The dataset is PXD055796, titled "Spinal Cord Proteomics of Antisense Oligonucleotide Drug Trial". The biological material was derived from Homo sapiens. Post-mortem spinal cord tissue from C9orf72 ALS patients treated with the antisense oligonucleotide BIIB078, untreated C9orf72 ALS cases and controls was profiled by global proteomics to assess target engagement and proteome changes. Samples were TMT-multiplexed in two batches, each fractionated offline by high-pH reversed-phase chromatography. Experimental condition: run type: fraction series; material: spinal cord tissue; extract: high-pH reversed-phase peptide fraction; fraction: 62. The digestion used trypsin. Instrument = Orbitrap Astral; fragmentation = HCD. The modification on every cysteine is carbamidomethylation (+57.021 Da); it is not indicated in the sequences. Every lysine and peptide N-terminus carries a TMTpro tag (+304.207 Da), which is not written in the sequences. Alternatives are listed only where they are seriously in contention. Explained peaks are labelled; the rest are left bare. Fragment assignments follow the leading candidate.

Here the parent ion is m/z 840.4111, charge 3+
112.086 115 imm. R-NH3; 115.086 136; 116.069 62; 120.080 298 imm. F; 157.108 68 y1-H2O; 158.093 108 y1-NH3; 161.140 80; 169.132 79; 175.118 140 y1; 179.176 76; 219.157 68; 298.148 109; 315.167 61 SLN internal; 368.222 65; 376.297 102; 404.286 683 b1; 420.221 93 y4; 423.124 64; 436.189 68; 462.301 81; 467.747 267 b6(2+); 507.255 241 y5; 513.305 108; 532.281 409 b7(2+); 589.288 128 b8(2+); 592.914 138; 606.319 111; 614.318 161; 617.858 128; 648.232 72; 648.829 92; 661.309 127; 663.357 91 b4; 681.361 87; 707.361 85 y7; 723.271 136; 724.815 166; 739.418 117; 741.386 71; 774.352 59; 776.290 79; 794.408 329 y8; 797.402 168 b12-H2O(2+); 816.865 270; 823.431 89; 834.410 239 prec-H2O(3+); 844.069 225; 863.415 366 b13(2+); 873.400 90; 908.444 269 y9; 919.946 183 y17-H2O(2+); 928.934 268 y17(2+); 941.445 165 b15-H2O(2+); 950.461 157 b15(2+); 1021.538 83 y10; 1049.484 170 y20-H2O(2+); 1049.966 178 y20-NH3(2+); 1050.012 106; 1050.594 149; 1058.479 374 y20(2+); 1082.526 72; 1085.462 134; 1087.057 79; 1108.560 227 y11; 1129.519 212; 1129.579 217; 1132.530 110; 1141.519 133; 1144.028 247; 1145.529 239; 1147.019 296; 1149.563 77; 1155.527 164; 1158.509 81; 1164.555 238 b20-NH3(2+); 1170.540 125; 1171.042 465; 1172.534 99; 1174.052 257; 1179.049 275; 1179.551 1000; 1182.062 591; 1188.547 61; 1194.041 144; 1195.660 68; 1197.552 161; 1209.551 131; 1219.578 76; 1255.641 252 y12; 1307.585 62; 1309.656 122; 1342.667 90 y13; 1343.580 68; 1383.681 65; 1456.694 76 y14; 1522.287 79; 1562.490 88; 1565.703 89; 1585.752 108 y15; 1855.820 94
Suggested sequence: VSGDRDENSFSLNSSISSSAR (confidence 99%)
Mods: only the fixed ones | Calculated monoisotopic mass: 2518.2220 Da | Error: -4.2 ppm | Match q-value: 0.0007 | Organism: Homo sapiens